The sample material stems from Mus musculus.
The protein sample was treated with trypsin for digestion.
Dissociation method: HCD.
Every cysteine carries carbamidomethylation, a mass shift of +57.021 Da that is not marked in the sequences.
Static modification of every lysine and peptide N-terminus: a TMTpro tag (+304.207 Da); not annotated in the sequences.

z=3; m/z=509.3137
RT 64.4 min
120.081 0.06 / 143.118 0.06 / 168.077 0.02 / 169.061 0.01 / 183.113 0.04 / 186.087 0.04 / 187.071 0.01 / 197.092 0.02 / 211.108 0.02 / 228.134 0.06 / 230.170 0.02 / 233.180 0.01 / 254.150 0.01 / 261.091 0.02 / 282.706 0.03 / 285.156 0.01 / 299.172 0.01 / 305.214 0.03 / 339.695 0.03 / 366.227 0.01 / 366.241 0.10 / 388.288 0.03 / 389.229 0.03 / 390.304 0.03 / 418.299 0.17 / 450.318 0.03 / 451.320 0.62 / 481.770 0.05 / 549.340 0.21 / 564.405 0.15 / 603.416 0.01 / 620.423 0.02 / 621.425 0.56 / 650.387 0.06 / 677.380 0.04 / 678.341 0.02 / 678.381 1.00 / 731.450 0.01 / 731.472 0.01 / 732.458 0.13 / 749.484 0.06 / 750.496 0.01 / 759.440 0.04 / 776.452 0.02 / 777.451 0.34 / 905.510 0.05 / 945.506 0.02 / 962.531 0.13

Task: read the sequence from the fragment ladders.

The precursor at m/z 509.3137 with charge 3+ has a neutral mass of 1524.919 Da.

y-ion series, C-terminus onward, starting at 19.018 (water plus a proton):
y1 451.320: +432.302 = K(+304.21)
y2 564.405: +113.085 = L/I
y3 621.425: +57.020 = G
y4 749.484: +128.059 = Q
Interval from the last y ion to the full peptide (MH+): 776.44 = residues left unassigned

b ladder from the N-terminus, baseline proton = 1.007:
b1 418.299: +417.292 = L/I with the terminal +304.21
b2 549.340: +131.041 = M
b3 678.381: +129.041 = E
b4 777.451: +99.070 = V
b5 905.510: +128.059 = Q
b6 962.531: +57.021 = G
MH+ - H2O - last b ion: 545.38 = a gap, perhaps K(+304.21) + L/I

The matching sequence is IMEVQGLK, which has a calculated mass of 1524.919 Da. Note that the steps do not separate L from I.

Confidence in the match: confident
Peak assignments:
678.381  b3
451.320  y1
621.425  y3
777.451  b4
549.340  b2
418.299  b1
564.405  y2
962.531  b6
732.458  y4-NH3
749.484  y4
650.387  a3
228.134  int VQ
905.510  b5
186.087  int QG
759.440  b4-H2O
305.214  tag ion
282.706  y2++
390.304  a1
261.091  int ME
945.506  b6-NH3
299.172  int QGL
285.156  int VQG
603.416  y3-H2O
731.472  y4-H2O